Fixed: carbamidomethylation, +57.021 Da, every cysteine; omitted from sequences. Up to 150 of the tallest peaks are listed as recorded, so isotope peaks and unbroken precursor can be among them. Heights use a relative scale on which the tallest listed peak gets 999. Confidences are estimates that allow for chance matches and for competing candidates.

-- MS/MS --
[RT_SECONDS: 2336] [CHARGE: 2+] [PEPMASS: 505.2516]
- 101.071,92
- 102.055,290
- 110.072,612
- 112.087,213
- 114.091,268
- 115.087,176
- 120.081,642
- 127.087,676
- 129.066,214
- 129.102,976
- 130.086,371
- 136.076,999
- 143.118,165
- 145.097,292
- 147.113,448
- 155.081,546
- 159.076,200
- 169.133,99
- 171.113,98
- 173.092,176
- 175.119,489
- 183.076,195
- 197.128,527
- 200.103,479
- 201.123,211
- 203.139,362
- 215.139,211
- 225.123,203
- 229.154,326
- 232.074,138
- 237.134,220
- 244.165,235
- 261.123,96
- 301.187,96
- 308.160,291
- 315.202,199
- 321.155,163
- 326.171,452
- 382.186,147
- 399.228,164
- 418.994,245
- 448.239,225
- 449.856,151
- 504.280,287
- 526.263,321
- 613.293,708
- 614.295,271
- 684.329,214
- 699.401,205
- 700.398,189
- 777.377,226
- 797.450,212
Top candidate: [Gln->pyro-Glu]-QITASSTYR
Confidence: 99%
Other candidates: n/a
Modified residues: cyclisation to pyroglutamate on the N-terminus
Error: +1.0 ppm
Matched intensity: 31%
Measured neutral mass: 1008.489 Da
Residues the ladder does not order: Q1-I2, S6-Y8
Peak assignments:
101.071	imm Q
112.087	imm R-NH3
136.076	imm Y
175.119	y1
197.128	a2
225.123	b2
308.160	b3-H2O
321.155	y2-NH3
326.171	b3
526.263	y4
613.293	y5
614.295	y5 M+1
684.329	y6

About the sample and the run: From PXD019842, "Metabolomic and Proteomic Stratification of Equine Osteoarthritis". The sample originates from Equus caballus. The proteins had been digested by trypsin. Instrument used: Q Exactive.